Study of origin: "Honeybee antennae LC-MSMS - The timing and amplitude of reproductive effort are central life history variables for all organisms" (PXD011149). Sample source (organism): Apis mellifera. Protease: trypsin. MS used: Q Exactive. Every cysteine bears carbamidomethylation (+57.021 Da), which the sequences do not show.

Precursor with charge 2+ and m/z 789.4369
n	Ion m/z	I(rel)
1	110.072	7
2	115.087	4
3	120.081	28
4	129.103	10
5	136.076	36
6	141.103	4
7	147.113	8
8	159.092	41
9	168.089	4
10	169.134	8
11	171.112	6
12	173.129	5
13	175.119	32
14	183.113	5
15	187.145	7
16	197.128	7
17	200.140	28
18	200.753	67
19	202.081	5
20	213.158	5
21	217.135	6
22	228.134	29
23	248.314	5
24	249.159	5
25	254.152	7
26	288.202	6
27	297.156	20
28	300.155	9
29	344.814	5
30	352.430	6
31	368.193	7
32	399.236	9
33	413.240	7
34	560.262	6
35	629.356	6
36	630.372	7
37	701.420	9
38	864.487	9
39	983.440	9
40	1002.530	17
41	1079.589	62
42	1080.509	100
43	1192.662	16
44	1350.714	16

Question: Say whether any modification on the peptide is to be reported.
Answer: No, none to report.

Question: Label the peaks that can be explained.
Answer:
136.076 Y immonium
175.119 y_1
200.140 a_2
228.134 b_2
288.202 y_2
297.156 b_3-H2O
368.193 b_4-H2O
701.420 y_6
864.487 y_7
1079.589 y_9
1192.662 y_10
1350.714 y_12

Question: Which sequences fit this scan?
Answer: NLSAISQYVNLSLR 0.99